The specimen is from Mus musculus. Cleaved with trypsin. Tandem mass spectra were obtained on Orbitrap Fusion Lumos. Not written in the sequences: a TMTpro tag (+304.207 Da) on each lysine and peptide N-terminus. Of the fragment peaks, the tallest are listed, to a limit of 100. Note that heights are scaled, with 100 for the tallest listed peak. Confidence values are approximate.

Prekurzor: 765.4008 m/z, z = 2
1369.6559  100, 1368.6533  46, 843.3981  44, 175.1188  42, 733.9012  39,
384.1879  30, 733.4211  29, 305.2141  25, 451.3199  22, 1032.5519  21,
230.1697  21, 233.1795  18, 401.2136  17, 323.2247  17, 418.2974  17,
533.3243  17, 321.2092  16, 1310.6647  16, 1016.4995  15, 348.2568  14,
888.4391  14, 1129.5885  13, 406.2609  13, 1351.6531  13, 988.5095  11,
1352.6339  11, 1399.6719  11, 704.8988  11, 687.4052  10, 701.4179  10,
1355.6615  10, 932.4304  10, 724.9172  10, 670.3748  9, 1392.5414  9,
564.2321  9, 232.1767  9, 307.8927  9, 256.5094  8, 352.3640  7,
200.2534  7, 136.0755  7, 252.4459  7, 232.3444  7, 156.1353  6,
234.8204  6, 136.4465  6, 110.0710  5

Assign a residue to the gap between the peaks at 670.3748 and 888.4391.
The separation is 218.0643, consistent with tryptophan (W) with dioxidation at residue mass 218.0691.

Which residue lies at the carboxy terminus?
Arginine (R).

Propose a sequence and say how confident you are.
TYTW(diox)QIPER
Estimated confidence: very likely, 90%
Alternatives: none found

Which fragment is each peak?
175.1188 y(1); 401.2136 y(3); 406.2609 b(1); 670.3748 b(3); 888.4391 b(4); 1016.4995 b(5); 1129.5885 b(6); 384.1879 y(3)-NH3; 843.3981 y(6)-NH3; 988.5095 a(5); 136.0755 immonium Y; 305.2141 whole tag

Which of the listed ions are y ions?
y1 and y3.

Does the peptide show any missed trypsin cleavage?
None present.

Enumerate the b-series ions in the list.
b1, b3, b4, b5 and b6.

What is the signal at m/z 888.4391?
m/z 888.4391 represents b(4), namely the first 4 residues (TYTW), charge 1+.